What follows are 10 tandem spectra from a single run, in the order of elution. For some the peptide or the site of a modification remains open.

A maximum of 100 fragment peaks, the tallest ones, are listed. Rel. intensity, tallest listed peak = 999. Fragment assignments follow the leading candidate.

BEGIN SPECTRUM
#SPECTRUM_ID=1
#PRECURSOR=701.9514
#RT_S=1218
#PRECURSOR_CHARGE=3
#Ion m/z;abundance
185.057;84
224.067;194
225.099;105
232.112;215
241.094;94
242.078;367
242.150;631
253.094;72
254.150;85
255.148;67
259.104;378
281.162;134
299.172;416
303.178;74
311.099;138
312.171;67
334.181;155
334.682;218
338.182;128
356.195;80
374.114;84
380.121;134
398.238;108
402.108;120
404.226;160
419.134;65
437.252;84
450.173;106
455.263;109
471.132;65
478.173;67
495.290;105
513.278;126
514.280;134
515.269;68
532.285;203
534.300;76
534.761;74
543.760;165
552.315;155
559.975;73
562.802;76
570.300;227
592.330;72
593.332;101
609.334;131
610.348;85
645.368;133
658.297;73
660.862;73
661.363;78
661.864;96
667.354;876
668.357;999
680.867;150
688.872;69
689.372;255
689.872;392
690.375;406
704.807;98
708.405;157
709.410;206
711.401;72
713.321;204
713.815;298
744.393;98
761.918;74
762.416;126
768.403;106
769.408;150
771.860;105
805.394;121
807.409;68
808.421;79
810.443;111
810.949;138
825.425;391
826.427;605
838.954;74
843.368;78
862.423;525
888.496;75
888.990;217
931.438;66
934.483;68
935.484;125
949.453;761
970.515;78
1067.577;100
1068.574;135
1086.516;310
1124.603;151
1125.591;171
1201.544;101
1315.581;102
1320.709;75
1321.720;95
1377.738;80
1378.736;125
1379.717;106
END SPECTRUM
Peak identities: 185.057 is b2, 224.067 is b3-18, 242.078 is b3, 303.178 is y2, 374.114 is a4, 402.108 is b4, 404.226 is y3, 514.280 is y4-18, 532.285 is y4, 543.760 is y9^2, 645.368 is y5, 658.297 is y11^2, 713.321 is y12-18^2, 713.815 is y12-17^2, 771.860 is y13^2, 805.394 is y6, 843.368 is y14-17^2, 862.423 is y7, 931.438 is y8-18, 949.453 is y8, 1086.516 is y9, 1201.544 is y10, 1315.581 is y11
Peptide call: D[Dehydrated]SGC[Carbamidomethyl]C[Carbamidomethyl]VQNDHSGC[Carbamidomethyl]IQTQR (confidence 70%); or DS[Dehydrated]GC[Carbamidomethyl]C[Carbamidomethyl]VQNDHSGC[Carbamidomethyl]IQTQR (confidence 15%)
Localization is not certain.
Protein match: Inactive rhomboid protein 2 (RHBDF2, Q6PJF5)

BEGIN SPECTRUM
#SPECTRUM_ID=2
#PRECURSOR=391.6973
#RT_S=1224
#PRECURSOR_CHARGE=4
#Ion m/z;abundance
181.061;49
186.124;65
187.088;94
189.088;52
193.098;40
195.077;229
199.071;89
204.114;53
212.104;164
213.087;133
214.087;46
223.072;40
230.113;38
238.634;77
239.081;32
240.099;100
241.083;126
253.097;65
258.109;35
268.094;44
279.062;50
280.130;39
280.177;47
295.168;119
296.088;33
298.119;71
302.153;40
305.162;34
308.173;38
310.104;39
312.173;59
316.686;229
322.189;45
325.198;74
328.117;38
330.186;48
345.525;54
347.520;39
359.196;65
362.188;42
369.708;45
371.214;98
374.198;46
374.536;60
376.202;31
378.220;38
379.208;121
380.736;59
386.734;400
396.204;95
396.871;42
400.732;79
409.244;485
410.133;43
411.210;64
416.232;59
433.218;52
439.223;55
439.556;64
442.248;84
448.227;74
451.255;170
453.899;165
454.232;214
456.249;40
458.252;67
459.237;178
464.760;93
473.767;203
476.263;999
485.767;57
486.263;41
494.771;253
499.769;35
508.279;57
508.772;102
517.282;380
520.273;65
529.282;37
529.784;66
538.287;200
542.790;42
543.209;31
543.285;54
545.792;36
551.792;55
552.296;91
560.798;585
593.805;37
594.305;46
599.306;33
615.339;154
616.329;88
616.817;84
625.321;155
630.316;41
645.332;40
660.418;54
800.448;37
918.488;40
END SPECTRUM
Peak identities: 230.113 is internal-QE-28, 238.634 is y4^2, 240.099 is internal-QE-18, 258.109 is internal-QE, 298.119 is b2-17, 302.153 is internal-PGF, 305.162 is y2-17, 308.173 is y5-17^2, 316.686 is y5^2, 322.189 is y2, 374.198 is y9^3, 374.536 is y9^3+i, 379.208 is y3, 400.732 is y6-17^2, 409.244 is y6^2, 458.252 is y4-18, 459.237 is y4-17, 464.760 is y7-18^2, 473.767 is y7^2, 476.263 is y4, 508.279 is y8-18^2, 508.772 is y8-17^2, 517.282 is y8^2, 551.792 is y9-18^2, 560.798 is y9^2, 615.339 is y5-17, 625.321 is y10^2, 800.448 is y6-17
Peptide call: WQESSEK[Carbamidomethyl]RPGFR (confidence 75%)

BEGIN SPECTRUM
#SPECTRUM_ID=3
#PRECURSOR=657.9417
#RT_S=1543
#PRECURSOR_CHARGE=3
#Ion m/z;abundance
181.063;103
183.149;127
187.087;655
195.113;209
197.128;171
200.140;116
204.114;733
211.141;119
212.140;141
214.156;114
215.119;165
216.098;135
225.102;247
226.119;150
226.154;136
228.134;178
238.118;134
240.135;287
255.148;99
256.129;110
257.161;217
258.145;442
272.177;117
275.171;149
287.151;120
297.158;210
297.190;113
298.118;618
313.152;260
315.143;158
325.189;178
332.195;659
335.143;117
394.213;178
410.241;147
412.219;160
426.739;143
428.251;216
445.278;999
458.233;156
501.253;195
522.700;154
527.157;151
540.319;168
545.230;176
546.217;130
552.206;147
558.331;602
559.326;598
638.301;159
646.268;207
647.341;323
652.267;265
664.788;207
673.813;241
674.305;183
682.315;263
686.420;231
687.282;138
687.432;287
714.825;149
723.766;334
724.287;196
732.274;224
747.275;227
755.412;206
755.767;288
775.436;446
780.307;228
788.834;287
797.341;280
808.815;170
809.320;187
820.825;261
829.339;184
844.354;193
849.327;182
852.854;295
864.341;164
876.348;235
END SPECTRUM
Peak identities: 238.118 is internal-TGP-18, 256.129 is internal-TGP, 257.161 is y2-18, 258.145 is y2-17, 275.171 is y2, 287.151 is a2, 298.118 is b2-17, 315.143 is b2, 332.195 is y3, 428.251 is y4-17, 445.278 is y4, 647.341 is y6, 652.267 is precursor-17^3, 755.767 is b13-17^2, 775.436 is y7, 797.341 is y15-64^2, 820.825 is b14^2, 829.339 is y15^2, 849.327 is b15^2
Peptide call: WQDDTGPPM[Oxidation]DKSDLGQK with a calcium ion in place of two protons (+37.947 Da) (unlocalised) (confidence 35%)

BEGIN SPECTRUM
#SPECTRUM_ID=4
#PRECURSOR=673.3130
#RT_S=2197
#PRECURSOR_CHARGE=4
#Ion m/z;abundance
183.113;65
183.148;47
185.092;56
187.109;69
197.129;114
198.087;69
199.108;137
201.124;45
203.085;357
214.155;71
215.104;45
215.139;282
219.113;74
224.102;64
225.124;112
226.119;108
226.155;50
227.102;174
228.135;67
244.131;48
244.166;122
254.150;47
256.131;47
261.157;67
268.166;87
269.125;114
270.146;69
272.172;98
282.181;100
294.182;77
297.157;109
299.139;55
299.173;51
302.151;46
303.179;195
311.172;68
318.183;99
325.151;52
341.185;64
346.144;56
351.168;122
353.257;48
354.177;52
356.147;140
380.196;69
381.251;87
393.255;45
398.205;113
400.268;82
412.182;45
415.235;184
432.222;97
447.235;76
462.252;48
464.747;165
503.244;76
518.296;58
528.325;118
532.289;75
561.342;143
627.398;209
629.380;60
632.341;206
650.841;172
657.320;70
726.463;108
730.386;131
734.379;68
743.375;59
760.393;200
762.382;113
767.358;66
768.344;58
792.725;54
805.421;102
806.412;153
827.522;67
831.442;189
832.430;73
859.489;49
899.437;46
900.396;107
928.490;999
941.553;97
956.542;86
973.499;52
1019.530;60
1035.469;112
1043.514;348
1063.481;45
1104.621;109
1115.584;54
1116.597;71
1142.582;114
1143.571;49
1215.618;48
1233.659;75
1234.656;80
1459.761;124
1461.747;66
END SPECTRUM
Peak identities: 297.157 is internal-PAQ, 303.179 is y2, 346.144 is internal-MVD, 398.205 is internal-PAQT, 412.182 is internal-DPAQ, 432.222 is y3, 464.747 is y8^2, 632.341 is y5, 743.375 is y6-17, 760.393 is y6, 831.442 is y7, 928.490 is y8, 1043.514 is y9, 1142.582 is y10
Peptide call: SC[Carbamidomethyl]TTESC[Carbamidomethyl]DFVRAMVDPAQTVEQR with an M+3 precursor (confidence 90%)
Monoisotopic mass: 2686.1785 Da; Protein match: Carnitine O-palmitoyltransferase 1, liver isoform (CPT1A, P50416); Residues whose order the peaks leave open: S1-M13, T19-V20, Q22-R23

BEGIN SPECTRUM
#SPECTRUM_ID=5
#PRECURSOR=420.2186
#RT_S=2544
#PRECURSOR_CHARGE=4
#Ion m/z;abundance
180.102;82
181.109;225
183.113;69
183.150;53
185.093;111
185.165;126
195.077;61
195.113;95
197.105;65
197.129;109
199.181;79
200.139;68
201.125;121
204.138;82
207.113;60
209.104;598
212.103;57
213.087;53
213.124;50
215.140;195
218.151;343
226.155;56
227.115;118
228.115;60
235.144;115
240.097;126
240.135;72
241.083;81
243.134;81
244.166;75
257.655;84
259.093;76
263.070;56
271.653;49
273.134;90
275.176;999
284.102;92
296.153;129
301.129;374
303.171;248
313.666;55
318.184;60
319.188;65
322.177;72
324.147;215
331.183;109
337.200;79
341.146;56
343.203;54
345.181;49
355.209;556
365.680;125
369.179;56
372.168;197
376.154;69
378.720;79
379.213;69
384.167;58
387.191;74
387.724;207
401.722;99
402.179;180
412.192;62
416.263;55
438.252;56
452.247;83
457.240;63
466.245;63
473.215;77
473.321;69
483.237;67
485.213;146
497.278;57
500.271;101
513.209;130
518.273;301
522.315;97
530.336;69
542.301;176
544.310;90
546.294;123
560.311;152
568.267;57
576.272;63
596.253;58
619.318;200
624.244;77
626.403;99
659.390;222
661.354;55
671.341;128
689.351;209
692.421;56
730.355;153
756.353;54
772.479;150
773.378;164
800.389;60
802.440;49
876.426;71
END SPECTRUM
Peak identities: 200.139 is y2-18, 201.125 is y2-17, 207.113 is y5^3, 218.151 is y2, 271.653 is b4-18^2, 275.176 is a2, 303.171 is b2, 337.200 is y3-18, 345.181 is b5^2, 355.209 is y3, 365.680 is y6-17^2, 369.179 is internal-KEE-18, 372.168 is internal-YHA, 384.167 is internal-TYH-18, 387.191 is internal-KEE, 401.722 is b6^2, 402.179 is internal-TYH, 457.240 is b7-18^2, 466.245 is b7^2, 473.215 is internal-TYHA, 500.271 is internal-KEEL, 518.273 is y4, 542.301 is b4-18, 560.311 is b4, 619.318 is y5, 661.354 is a5, 671.341 is b5-18, 689.351 is b5, 730.355 is y6-17, 802.440 is b6, 876.426 is y7
Peptide call: [Delta:H(2)C(2)]-LYKEELEQTYHAK (confidence 80%)

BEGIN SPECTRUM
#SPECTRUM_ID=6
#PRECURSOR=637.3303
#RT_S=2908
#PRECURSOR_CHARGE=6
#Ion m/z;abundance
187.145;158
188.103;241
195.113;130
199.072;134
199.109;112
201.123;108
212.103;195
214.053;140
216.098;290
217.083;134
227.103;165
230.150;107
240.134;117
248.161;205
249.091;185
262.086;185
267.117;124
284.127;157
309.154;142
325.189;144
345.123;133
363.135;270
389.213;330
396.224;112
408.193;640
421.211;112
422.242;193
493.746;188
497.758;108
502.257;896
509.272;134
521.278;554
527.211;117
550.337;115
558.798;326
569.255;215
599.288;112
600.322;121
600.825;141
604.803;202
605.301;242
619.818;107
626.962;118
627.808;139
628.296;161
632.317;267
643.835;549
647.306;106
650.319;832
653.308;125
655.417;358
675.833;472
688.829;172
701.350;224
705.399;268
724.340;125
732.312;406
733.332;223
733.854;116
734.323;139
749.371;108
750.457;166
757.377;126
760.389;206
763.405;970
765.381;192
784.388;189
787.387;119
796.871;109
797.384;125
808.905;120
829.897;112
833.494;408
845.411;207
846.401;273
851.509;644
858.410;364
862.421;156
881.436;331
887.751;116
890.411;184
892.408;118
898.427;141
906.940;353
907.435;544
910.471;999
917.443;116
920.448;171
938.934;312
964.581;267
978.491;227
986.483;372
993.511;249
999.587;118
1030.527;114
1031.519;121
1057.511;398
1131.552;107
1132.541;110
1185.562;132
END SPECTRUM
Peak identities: 284.127 is internal-PGE, 309.154 is internal-PPN, 325.189 is internal-PNL, 389.213 is y6^2, 421.211 is internal-PPPE, 422.242 is internal-PPNL, 493.746 is y8-17^2, 502.257 is y8^2, 509.272 is internal-PPNLS, 527.211 is internal-PGEQD, 550.337 is b5, 558.798 is y9^2, 600.322 is y10-64^2, 600.825 is y10-64^2+i, 632.317 is y10^2, 643.835 is y11-64^2, 675.833 is y11^2, 724.340 is y12-18^2, 750.457 is b7, 760.389 is y6-17, 765.381 is y13-64^2, 797.384 is y13^2, 833.494 is b8-18, 851.509 is b8, 858.410 is y15-64^2, 890.411 is y15^2, 906.940 is y16-64^2, 907.435 is y16-64^2+i, 938.934 is y16^2, 964.581 is b9, 986.483 is y8-17
Peptide call: KPPNLSITIPPPEKETQAPGEQDSM[Oxidation]LPEGFQNRR with an M+1 precursor (confidence 90%)
Monoisotopic mass: 3816.9105 Da; Protein match: Inactive rhomboid protein 2 (RHBDF2, Q6PJF5); Residues whose order the peaks leave open: K1-L5, S6-I7, P10-A18, G20-E21, Q22-D23, P27-E28, G29-R34

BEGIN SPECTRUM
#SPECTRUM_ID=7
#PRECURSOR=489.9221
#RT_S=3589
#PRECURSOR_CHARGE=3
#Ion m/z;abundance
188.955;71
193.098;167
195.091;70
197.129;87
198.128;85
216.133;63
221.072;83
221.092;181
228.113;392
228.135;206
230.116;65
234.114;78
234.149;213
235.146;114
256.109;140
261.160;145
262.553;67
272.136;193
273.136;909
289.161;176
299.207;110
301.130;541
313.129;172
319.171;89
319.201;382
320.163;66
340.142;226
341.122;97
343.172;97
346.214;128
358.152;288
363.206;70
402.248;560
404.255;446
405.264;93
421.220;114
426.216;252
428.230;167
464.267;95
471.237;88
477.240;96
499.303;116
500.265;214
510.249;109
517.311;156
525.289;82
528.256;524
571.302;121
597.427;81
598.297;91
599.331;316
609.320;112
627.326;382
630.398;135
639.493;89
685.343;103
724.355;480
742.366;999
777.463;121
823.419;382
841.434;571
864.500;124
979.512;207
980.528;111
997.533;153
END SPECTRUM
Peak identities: 193.098 is internal-YG-28, 221.092 is internal-YG, 228.135 is internal-LN, 272.136 is y2-17, 273.136 is a2, 289.161 is y2, 301.130 is b2, 340.142 is b3-18, 341.122 is internal-GN[Ammonia-loss]W, 343.172 is y5^2, 358.152 is b3, 402.248 is y3, 421.220 is y7^2, 471.237 is b4, 500.265 is a5, 510.249 is b5-18, 528.256 is b5, 571.302 is y4-17, 599.331 is a6, 609.320 is b6-18, 627.326 is b6, 685.343 is y5, 742.366 is y6, 841.434 is y7
Peptide call: HYGLGVVGN[Ammonia-loss]WLNR (confidence 65%)

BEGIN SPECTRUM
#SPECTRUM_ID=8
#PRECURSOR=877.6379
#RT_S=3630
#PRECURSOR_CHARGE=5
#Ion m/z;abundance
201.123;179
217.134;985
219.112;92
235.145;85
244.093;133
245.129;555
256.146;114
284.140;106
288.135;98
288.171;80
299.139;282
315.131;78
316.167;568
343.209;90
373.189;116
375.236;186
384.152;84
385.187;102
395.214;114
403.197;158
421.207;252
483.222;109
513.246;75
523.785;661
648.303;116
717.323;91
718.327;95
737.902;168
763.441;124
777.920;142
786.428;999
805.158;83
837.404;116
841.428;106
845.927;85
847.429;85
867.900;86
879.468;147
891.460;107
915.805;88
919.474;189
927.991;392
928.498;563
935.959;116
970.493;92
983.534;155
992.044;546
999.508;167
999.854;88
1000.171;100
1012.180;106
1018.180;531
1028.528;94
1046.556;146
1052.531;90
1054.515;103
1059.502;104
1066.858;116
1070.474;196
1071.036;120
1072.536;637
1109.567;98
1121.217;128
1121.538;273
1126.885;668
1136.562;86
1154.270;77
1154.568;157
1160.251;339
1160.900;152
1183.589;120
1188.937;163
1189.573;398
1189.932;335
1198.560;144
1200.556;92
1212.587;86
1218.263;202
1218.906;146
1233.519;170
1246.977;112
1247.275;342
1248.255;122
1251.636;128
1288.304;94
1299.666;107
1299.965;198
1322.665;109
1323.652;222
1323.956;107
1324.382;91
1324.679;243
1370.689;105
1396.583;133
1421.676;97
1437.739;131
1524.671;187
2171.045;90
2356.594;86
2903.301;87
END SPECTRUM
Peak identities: 316.167 is internal-PFA, 375.236 is y3, 395.214 is y6^2, 403.197 is internal-PFAS, 483.222 is internal-VYYG, 523.785 is y8^2, 648.303 is internal-PYGSDK, 737.902 is y12^2, 777.920 is y13-17^2, 786.428 is y13^2, 879.468 is y14^2, 915.805 is y23^3, 919.474 is y15-17^2, 927.991 is y15^2, 928.498 is y15^2+i, 983.534 is y16-17^2, 992.044 is y16^2, 1018.180 is y26^3, 1046.556 is y8, 1072.536 is y27^3, 1126.885 is y28^3, 1188.937 is y30^3, 1198.560 is b33^3, 1200.556 is b23^2, 1251.636 is y21^2
Peptide call: GIPFASASSSVYYGSYSRPYGSDKPWPSLLDKEREESLR with an M+2 precursor (confidence 90%)
Monoisotopic mass: 4381.1291 Da; Protein match: NF-kappa-B-activating protein (NKAP, Q8N5F7); Residues whose order the peaks leave open: G1-S9, S10-V11, G14-Y16, S17-R18, P19-D23, S28-D31, K32-E33, R34-E36, S37-R39

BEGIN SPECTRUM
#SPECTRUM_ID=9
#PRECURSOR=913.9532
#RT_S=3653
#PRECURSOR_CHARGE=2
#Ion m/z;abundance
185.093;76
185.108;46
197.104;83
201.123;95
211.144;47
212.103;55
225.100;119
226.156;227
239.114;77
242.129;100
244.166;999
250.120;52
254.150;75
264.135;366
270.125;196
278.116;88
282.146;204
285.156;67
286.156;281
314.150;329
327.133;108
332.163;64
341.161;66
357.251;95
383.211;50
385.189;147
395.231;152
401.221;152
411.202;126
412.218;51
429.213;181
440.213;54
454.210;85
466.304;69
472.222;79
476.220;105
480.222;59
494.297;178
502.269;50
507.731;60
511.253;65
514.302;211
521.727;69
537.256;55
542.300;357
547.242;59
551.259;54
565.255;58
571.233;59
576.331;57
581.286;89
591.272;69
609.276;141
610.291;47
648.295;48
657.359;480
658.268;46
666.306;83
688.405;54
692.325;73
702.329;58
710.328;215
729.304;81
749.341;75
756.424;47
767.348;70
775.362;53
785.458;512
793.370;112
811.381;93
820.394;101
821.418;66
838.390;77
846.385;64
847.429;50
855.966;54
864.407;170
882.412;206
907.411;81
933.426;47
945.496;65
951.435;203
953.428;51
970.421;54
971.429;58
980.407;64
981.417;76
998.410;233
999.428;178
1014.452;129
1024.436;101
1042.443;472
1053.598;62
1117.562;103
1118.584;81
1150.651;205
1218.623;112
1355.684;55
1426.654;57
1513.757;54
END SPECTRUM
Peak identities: 226.156 is y2-18, 244.166 is y2, 264.135 is internal-PPS-18, 282.146 is internal-PPS, 314.150 is internal-PSF-18, 332.163 is internal-PSF, 357.251 is y3, 411.202 is internal-AHTT, 429.213 is internal-PPSF, 454.210 is b4-18, 472.222 is b4, 521.727 is b9^2, 542.300 is internal-PPSFL, 581.286 is a5, 591.272 is b5-18, 609.276 is b5, 688.405 is y6, 692.325 is b6-18, 710.328 is b6, 785.458 is y7, 793.370 is b7-18, 811.381 is b7, 864.407 is b8-18, 882.412 is b8, 945.496 is y8, 1014.452 is a9, 1024.436 is b9-18, 1042.443 is b9, 1218.623 is y11, 1355.684 is y12
Peptide call: [Acetyl]-TWAAHTTAC[Carbamidomethyl]PPSFLPK (confidence 35%)

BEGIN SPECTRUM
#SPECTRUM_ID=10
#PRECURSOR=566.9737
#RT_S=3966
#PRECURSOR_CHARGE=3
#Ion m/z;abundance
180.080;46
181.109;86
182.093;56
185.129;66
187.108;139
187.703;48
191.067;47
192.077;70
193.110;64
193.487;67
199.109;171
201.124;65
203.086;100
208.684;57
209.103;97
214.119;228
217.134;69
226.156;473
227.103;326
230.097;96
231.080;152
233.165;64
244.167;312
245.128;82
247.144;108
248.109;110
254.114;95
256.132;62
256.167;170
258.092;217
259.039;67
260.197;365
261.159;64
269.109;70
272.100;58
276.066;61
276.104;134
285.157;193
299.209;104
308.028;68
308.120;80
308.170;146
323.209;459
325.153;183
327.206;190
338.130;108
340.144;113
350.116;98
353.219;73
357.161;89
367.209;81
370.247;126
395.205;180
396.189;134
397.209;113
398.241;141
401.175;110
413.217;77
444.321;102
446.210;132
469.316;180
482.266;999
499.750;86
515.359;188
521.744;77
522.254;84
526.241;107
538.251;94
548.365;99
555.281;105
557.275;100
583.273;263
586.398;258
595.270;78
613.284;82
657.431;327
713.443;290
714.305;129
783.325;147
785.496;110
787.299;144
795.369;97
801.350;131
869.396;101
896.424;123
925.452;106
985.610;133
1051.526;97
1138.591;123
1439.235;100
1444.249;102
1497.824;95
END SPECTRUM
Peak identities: 214.119 is internal-AAA, 248.109 is a2, 256.167 is internal-AAL, 258.092 is b2-18, 260.197 is y2, 276.104 is b2, 285.157 is internal-AAAA, 327.206 is internal-AAAL, 340.144 is internal-AHM, 357.161 is b3-18, 395.205 is internal-SVAH, 401.175 is b7^2, 444.321 is y4, 446.210 is b4, 515.359 is y5, 521.744 is b9^2, 557.275 is b10^2, 583.273 is b5, 586.398 is y6, 657.431 is y7, 714.305 is b6, 783.325 is b7-18, 785.496 is y8, 801.350 is b7, 896.424 is b8-18, 985.610 is y10
Peptide call: [Carbamidomethyl]-MSVAHMSLQAAAALLK (confidence 45%); or M[Carbamidomethyl]SVAHMSLQAAAALLK (confidence 30%)
Localization is not certain.

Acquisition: The material is from Homo sapiens. Sample conditions: material: cells (anti-HA immunoprecipitate); genotype: HA-iRhom2 wild type; treatment: KRAS G12V expression; medium: DMEM high glucose with 10% FBS; extract: anti-HA pull-down, on-bead tryptic digest. Digestion of the proteins employed trypsin. The spectra come from Q Exactive, and fragmentation was by HCD.